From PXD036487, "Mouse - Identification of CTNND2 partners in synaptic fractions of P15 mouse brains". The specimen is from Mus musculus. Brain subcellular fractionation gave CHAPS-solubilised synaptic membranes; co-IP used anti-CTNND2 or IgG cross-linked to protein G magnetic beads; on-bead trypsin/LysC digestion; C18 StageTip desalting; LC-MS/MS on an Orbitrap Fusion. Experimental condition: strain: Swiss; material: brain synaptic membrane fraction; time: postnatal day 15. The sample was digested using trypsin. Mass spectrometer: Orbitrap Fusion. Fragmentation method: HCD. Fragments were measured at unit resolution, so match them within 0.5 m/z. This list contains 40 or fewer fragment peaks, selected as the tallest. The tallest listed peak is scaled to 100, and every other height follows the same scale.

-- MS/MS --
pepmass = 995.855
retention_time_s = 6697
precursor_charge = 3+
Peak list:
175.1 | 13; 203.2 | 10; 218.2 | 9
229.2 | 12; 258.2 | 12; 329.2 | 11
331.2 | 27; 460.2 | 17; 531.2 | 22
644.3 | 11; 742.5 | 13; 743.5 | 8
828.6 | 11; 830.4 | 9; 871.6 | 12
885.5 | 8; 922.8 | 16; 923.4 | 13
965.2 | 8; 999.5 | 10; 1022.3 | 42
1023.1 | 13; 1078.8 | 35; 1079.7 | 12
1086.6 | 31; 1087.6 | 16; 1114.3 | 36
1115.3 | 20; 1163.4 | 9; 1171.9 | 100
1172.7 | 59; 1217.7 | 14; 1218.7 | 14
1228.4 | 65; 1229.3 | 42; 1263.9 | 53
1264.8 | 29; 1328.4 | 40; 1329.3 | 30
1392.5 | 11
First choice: AMQEAIDAINNRVTQLMSQEANLLLAK
Confidence: secure
Modified residues: none
Chemical formula: C126H217N37O42S2
Bonds covered: 16 of 26
Protein match: Kinesin-like protein KIF21B (Kif21b, Q9QXL1)
Residues: 441-467
Protein's organism: Mus musculus
Measured neutral mass: 2984.543 Da
Peak annotations: 175.1 [a2], 203.2 [b2], 218.2 [y2], 331.2 [y3], 460.2 [b4], 531.2 [b5], 644.3 [b6], 742.5 [y7], 828.6 [b15(2+)], 830.4 [b8], 871.6 [y8], 965.2 [y17(2+)], 999.5 [y9], 1022.3 [y18(2+)], 1078.8 [y19(2+)], 1086.6 [y10], 1087.6 [y10 isotope], 1114.3 [y20(2+)], 1171.9 [y21(2+)], 1217.7 [y11], 1228.4 [y22(2+)], 1263.9 [y23(2+)], 1328.4 [y24(2+) or b24(2+)], 1392.5 [y25(2+)]